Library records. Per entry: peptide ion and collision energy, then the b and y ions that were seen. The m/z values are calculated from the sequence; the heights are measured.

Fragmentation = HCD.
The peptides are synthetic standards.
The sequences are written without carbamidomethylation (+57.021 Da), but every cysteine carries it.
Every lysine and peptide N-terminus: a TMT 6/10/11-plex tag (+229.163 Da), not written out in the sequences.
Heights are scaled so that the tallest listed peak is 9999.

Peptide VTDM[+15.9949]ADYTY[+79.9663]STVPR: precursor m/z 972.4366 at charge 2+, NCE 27
[175.119, 1200] = y1;
[272.172, 9999] = y2;
[329.239, 4599] = b1;
[371.240, 1100] = y3;
[430.286, 1500] = b2;
[472.288, 500] = y4;
[545.313, 8998] = b3;
[559.320, 700] = y5;
[692.349, 800] = b4;
[763.386, 600] = b5;
[802.349, 500] = y6;
[878.413, 3798] = b6;
[903.397, 600] = y7;
[1041.476, 300] = b7;
[1066.460, 3899] = y8;
[1142.524, 200] = b8;
[1181.487, 800] = y9;
[1252.525, 700] = y10;
[1399.560, 1300] = y11;
[1615.635, 700] = y13;
[1672.702, 600] = b12

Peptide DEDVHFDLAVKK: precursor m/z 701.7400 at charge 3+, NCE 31
[345.197, 1200] = b1;
[367.270, 1000] = y2++;
[376.276, 3200] = y1;
[413.201, 1000] = b5++;
[416.805, 800] = y3++;
[452.323, 1100] = y4++;
[508.865, 9999] = y5++;
[544.248, 3401] = b7++;
[589.267, 4099] = b3;
[600.790, 1400] = b8++;
[636.309, 1800] = b9++;
[639.913, 2199] = y7++;
[688.335, 1600] = b4;
[708.442, 1400] = y8++;
[733.534, 1500] = y2;
[757.977, 5497] = y9++;
[815.490, 700] = y10++;
[825.394, 1400] = b5;
[832.602, 1400] = y3;
[864.472, 1899] = b11++;
[880.011, 1200] = y11++;
[903.639, 1200] = y4;
[1016.723, 600] = y5;
[1087.489, 4699] = b7;
[1131.750, 1300] = y6;
[1200.573, 600] = b8

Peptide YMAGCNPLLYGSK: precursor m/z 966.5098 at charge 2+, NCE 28
[376.276, 9999] = y1;
[393.234, 2400] = b1;
[463.308, 700] = y2;
[520.329, 3899] = y3;
[524.274, 1400] = b2;
[595.311, 1899] = b3;
[652.333, 1200] = b4;
[683.393, 3100] = y4;
[796.477, 1999] = y5;
[812.363, 1800] = b5;
[926.406, 3999] = b6;
[1006.613, 3601] = y7;
[1136.543, 1300] = b8;
[1249.627, 3000] = b9;
[1337.708, 1600] = y10;
[1408.746, 1400] = y11;
[1412.690, 1400] = b10;
[1539.786, 1300] = y12

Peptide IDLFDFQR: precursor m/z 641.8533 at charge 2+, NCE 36
[175.119, 4099] = y1;
[303.178, 400] = y2;
[343.254, 1600] = b1;
[450.246, 9999] = y3;
[458.281, 5200] = b2;
[565.273, 500] = y4;
[571.365, 2900] = b3;
[712.341, 600] = y5;
[718.434, 1600] = b4;
[825.425, 3999] = y6;
[833.461, 9701] = b5;
[940.452, 1899] = y7;
[980.529, 1200] = b6;
[1108.588, 900] = b7

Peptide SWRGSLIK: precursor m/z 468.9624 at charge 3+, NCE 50
[317.202, 8598] = b1;
[330.195, 1000] = b3++;
[358.706, 900] = b4++;
[376.276, 9999] = y1;
[402.222, 900] = b5++;
[458.764, 300] = b6++;
[489.360, 3899] = y2;
[503.282, 3100] = b2;
[602.444, 600] = y3;
[659.383, 400] = b3;
[689.476, 300] = y4;
[746.497, 700] = y5;
[803.436, 300] = b5;
[916.520, 200] = b6

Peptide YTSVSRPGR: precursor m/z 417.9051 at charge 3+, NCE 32
[165.100, 1000] = y3++;
[175.119, 3401] = y1;
[232.140, 400] = y2;
[243.151, 300] = y4++;
[286.667, 500] = y5++;
[329.193, 7797] = y3;
[336.201, 300] = y6++;
[379.717, 1000] = y7++;
[393.234, 1700] = b1;
[430.241, 2500] = y8++;
[462.261, 1999] = b6++;
[485.294, 200] = y4;
[494.281, 3000] = b2;
[539.298, 2400] = b8++;
[572.326, 600] = y5;
[581.313, 9999] = b3;
[671.395, 300] = y6;
[680.382, 2500] = b4;
[758.427, 700] = y7;
[767.414, 1000] = b5;
[859.474, 800] = y8

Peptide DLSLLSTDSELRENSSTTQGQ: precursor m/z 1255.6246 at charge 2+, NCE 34
[147.076, 1100] = y1;
[204.098, 400] = y2;
[332.156, 500] = y3;
[345.197, 9999] = b1;
[458.281, 3798] = b2;
[545.313, 7699] = b3;
[658.397, 6201] = b4;
[771.481, 4499] = b5;
[780.428, 500] = b12++;
[844.949, 500] = b13++;
[858.513, 1400] = b6;
[945.486, 400] = b15++;
[1074.588, 2800] = b8;
[1107.503, 600] = y10;
[1154.079, 700] = b19++;
[1220.587, 1400] = y11;
[1290.663, 800] = b10;
[1403.747, 300] = b11;
[1436.661, 2600] = y13;
[1652.736, 300] = y15;
[1739.768, 600] = y16;
[1852.852, 500] = y17

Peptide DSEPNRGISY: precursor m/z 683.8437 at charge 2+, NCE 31
[182.081, 1300] = y1;
[269.113, 2800] = y2;
[345.197, 4199] = b1;
[432.229, 1000] = b2;
[464.738, 4099] = b6++;
[493.249, 800] = b7++;
[549.791, 1899] = b8++;
[561.272, 9999] = b3;
[593.307, 2800] = b9++;
[595.320, 600] = y5;
[658.325, 400] = b4;
[772.367, 1800] = b5;
[806.416, 9101] = y7;
[935.458, 800] = y8;
[1022.490, 7900] = y9

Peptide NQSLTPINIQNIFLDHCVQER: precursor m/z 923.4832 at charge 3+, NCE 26
[175.119, 1266] = y1;
[344.213, 633] = b1;
[414.693, 2658] = y6++;
[432.220, 633] = y3;
[472.206, 759] = y7++;
[528.748, 1393] = y8++;
[602.282, 4177] = y9++;
[658.824, 1139] = y10++;
[672.388, 2025] = b4;
[691.319, 2405] = y5;
[715.846, 2279] = y11++;
[773.435, 9999] = b5;
[779.875, 1645] = y12++;
[828.378, 2912] = y6;
[836.417, 1898] = y13++;
[893.439, 1898] = y14++;
[943.405, 4304] = y7;
[983.572, 3291] = b7;
[998.507, 1645] = y16++;
[1039.565, 1393] = b16++;
[1056.489, 3418] = y8;
[1097.615, 2152] = b8;
[1203.557, 5825] = y9;
[1210.699, 1518] = b9;
[1297.665, 1266] = b20++;
[1316.642, 1139] = y10;
[1338.758, 886] = b10;
[1430.685, 1518] = y11;
[1558.743, 886] = y12

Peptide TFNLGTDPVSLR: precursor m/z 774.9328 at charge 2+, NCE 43
[175.119, 3899] = y1;
[288.203, 600] = y2;
[331.218, 2500] = b1;
[375.235, 500] = y3;
[474.303, 100] = y4;
[478.286, 1000] = b2;
[571.356, 9999] = y5;
[592.329, 2199] = b3;
[705.413, 500] = b4;
[762.435, 400] = b5;
[844.452, 100] = y8;
[863.482, 200] = b6;
[978.509, 1100] = b7

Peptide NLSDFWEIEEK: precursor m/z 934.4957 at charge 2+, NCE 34
[344.213, 5800] = b1;
[376.276, 5297] = y1;
[457.297, 3701] = b2;
[505.318, 4099] = y2;
[544.329, 1999] = b3;
[634.361, 3701] = y3;
[659.356, 9999] = b4;
[747.445, 2900] = y4;
[806.425, 2800] = b5;
[876.488, 2099] = y5;
[992.504, 1200] = b6;
[1062.567, 1400] = y6;
[1121.547, 2199] = b7;
[1209.635, 2099] = y7;
[1234.631, 800] = b8;
[1324.662, 500] = y8;
[1363.673, 500] = b9;
[1411.694, 700] = y9;
[1492.716, 200] = b10;
[1524.778, 300] = y10

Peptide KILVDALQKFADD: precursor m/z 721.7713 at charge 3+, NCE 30
[134.045, 200] = y1;
[249.072, 500] = y2;
[294.218, 300] = b1++;
[350.760, 1300] = b2++;
[407.302, 3501] = b3++;
[456.836, 2199] = b4++;
[467.177, 300] = y4;
[514.349, 9999] = b5++;
[549.868, 4399] = b6++;
[587.428, 300] = b1;
[606.410, 3701] = b7++;
[670.439, 2199] = b8++;
[824.435, 1800] = y5;
[849.068, 1700] = b9++;
[952.494, 1600] = y6;
[1065.578, 1000] = y7;
[1136.615, 1700] = y8;
[1251.642, 800] = y9;
[1350.710, 400] = y10

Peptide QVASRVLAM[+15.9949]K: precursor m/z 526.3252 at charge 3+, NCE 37
[262.159, 555] = y2++;
[297.678, 972] = y3++;
[358.229, 5834] = b1;
[376.276, 9164] = y1;
[386.237, 9999] = b5++;
[435.772, 972] = b6++;
[457.297, 5414] = b2;
[492.314, 1528] = b7++;
[523.311, 2778] = y2;
[527.832, 1944] = b8++;
[528.334, 7499] = b3;
[560.839, 1528] = y8++;
[594.348, 4028] = y3;
[601.350, 695] = b9++;
[610.373, 4860] = y9++;
[615.366, 2084] = b4;
[707.432, 1805] = y4;
[806.501, 833] = y5

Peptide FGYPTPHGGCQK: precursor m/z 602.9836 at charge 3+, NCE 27
[332.686, 300] = y3++;
[376.276, 1700] = y1;
[377.239, 400] = b1;
[389.708, 400] = y5++;
[434.260, 200] = b2;
[458.237, 1400] = y6++;
[504.334, 1000] = y2;
[506.763, 9999] = y7++;
[515.271, 5600] = b7++;
[543.782, 2300] = b8++;
[572.293, 1400] = b9++;
[605.814, 1000] = y9++;
[652.308, 700] = b10++;
[664.365, 1000] = y3;
[715.856, 800] = y11++;
[721.386, 2800] = y4;
[778.408, 9501] = y5;
[795.424, 7597] = b5;
[915.467, 1500] = y6;
[1012.520, 700] = y7